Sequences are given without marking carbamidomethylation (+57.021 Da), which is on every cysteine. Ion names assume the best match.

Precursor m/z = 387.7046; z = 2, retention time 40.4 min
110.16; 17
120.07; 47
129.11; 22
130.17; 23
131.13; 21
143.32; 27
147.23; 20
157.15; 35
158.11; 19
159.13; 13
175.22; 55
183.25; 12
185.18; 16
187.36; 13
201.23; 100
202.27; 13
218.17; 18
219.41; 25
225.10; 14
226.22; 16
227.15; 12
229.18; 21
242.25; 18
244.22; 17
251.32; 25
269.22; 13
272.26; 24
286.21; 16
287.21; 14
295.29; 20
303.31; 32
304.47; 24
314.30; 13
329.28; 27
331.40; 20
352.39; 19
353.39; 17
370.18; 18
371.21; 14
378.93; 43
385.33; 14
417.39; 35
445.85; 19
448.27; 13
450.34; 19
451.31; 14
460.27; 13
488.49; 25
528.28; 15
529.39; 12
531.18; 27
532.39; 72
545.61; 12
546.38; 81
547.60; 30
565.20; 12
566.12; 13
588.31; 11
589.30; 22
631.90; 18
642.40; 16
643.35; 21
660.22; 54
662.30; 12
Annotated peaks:
y1: 147.23
y2: 244.22
b5: 531.18
y1-H2O: 129.11
b2-NH3: 185.18
a3: 303.31
precursor-H2O²⁺: 378.93
Top candidate: SNELSPK
P(correct): 50%

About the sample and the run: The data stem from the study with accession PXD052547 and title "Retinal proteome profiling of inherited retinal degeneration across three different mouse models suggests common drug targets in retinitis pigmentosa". Source species: Mus musculus. Experimental condition: material: retina; genotype: RhoP23H/WT heterozygous; health: retinitis pigmentosa model (autosomal dominant). Digestion was done with trypsin. The measurements used Orbitrap Fusion Lumos as the mass spectrometer and HCD for fragmentation. Fragment tolerance: 0.5 m/z.